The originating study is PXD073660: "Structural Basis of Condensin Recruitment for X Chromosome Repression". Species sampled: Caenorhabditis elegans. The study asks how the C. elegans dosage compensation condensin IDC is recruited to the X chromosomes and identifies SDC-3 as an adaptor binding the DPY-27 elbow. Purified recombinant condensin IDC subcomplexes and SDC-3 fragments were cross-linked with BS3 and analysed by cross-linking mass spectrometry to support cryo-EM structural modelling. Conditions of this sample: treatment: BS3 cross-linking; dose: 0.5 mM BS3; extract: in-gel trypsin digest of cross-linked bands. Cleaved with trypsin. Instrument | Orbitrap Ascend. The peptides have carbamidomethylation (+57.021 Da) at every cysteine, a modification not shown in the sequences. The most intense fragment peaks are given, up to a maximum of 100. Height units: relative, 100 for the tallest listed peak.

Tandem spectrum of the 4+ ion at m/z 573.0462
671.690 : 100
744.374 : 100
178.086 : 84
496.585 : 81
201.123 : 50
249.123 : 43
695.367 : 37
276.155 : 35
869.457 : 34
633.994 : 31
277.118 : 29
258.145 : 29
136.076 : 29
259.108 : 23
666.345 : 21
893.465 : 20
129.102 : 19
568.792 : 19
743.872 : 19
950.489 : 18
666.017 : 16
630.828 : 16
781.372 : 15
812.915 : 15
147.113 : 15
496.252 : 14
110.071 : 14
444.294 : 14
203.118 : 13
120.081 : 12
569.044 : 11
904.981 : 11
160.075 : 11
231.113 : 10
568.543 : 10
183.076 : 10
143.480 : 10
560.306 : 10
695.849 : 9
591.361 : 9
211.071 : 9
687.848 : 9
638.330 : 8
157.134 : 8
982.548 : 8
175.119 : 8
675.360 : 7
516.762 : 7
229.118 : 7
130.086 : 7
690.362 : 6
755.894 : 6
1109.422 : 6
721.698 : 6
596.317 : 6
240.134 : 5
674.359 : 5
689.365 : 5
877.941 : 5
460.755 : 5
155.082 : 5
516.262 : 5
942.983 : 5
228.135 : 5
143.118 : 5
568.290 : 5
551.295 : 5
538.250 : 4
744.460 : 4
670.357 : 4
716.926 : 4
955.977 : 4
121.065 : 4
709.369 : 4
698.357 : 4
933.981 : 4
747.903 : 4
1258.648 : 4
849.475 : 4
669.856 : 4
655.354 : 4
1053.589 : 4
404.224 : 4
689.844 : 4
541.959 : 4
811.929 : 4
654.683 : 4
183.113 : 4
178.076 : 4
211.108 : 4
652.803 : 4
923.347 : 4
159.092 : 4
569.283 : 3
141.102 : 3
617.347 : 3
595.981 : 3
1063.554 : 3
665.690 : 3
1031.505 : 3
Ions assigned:
  147.113 y1
  276.155 y2
  538.250 y4
  666.345 y5
  781.372 y6
  1031.505 y8
  516.262 y8++
  669.856 y11++
  747.903 y12++
  811.929 y13++
  893.465 y14++
  595.981 y14+++
  950.489 y15++
  633.994 y15+++
  671.690 y16+++
  695.367 y17+++
  277.118 b2
  1258.648 b10
  698.357 b11++
  129.102 y1-H2O
  130.086 y1-NH3
  258.145 y2-H2O
  259.108 b2-H2O
  689.844 b11-NH3++
  178.086 a1
  249.123 a2
  568.543 prec-H2O++++
  568.792 prec-NH3++++
  201.123 int(ID-CO)
  228.135 int(LN)
  229.118 int(ID)
  110.071 immonium H
  120.081 immonium F
  136.076 immonium Y
  569.044 prec-NH3++++ isotope
  596.317 y14+++ isotope
  670.357 y11++ isotope
Proposed sequence: (+42.01)-YALNYQRPPLHIDKFDEK
Confidence: possible